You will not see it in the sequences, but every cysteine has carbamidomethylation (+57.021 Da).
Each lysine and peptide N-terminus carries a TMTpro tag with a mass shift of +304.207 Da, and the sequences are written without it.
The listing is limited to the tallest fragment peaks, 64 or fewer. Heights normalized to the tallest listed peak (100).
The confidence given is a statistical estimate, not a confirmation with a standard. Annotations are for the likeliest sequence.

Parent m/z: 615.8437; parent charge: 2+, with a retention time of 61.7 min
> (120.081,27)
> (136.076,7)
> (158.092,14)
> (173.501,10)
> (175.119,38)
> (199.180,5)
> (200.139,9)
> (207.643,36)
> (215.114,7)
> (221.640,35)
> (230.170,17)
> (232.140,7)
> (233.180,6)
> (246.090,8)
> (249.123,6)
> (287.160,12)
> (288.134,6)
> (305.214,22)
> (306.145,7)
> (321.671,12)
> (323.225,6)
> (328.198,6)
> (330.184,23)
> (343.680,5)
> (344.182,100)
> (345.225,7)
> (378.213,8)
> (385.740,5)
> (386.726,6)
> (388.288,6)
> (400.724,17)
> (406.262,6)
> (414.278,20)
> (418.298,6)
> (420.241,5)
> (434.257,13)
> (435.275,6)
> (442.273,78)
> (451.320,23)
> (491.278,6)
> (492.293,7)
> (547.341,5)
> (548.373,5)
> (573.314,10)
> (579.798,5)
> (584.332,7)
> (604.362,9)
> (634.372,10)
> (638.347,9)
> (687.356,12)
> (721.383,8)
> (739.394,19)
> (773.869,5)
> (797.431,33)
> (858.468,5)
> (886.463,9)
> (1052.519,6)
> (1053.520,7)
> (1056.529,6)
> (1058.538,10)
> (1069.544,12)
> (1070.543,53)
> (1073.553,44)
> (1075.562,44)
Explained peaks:
* 175.119 = y1
* 232.140 = y2
* 345.225 = y3
* 492.293 = y4
* 797.431 = y7
* 434.257 = b1
* 491.278 = b2
* 638.347 = b3
* 739.394 = b4
* 886.463 = b5
* 158.092 = y1-17
* 215.114 = y2-17
* 328.198 = y3-17
* 721.383 = b4-18
* 406.262 = a1
* 858.468 = a5
* 288.134 = int(GFT-18)
* 306.145 = int(GFT)
* 120.081 = immonium F
* 305.214 = intact tag
Suggested sequence: EGFTFLGR (99%)
Modifications: only the fixed ones
Calculated monoisotopic mass: 1229.6729 Da
Precursor error: -0.1 ppm
Cleavages seen: 7 of 7
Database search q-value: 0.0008
Organism: Rattus norvegicus
Neutral mass: 1229.673 Da
Residues whose order the peaks leave open: none

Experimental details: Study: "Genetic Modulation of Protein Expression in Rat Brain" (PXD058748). The analysed material came from Rattus norvegicus. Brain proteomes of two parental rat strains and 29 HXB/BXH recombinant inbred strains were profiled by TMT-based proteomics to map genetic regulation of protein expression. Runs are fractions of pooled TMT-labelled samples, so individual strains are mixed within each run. Conditions of this sample: material: whole brain. Proteolysis: trypsin. MS2 spectra: HCD, acquired on Orbitrap Fusion.